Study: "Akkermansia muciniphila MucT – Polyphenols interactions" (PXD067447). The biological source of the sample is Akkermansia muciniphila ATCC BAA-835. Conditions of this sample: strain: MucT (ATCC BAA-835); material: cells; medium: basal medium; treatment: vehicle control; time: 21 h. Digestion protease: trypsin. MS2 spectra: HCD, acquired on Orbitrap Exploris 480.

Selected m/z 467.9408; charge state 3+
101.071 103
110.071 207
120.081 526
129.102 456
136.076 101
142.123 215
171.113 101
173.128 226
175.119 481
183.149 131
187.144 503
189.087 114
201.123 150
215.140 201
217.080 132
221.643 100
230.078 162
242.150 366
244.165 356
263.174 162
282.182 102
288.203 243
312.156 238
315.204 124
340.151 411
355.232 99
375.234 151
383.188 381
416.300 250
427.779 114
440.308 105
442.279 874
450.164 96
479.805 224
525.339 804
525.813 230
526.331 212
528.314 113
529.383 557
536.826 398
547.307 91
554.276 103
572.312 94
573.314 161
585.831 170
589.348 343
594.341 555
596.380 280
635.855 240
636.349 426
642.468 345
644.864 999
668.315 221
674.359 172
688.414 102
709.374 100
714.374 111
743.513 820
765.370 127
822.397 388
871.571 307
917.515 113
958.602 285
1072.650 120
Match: ITDNSQTILKLR (0.95)
Mods: none
Formula: C60H108N18O20
Calculated mass: 1400.7987 Da
Precursor mass error: +1.3 ppm
Matched intensity: 47%
Cleavages seen: 11 of 11
Organism: Akkermansia muciniphila
Observed mass: 1400.801 Da
Order not fixed by the main ion series: none
Peaks accounted for: Q immonium 101.071, y1 175.119, a2 187.144, int(TD-28) 189.087, b2 215.140, int(TD) 217.080, int(DN) 230.078, y2 288.203, b3-18 312.156, y3 416.300, y7-17^2 427.779, y8^2 479.805, y9-17^2 528.314, y4 529.383, y9^2 536.826, y10-17^2 585.831, y10^2 594.341, y11-18^2 635.855, y11-17^2 636.349, y5 642.468, y11^2 644.864, y6 743.513, y7 871.571, y8 958.602, y9 1072.650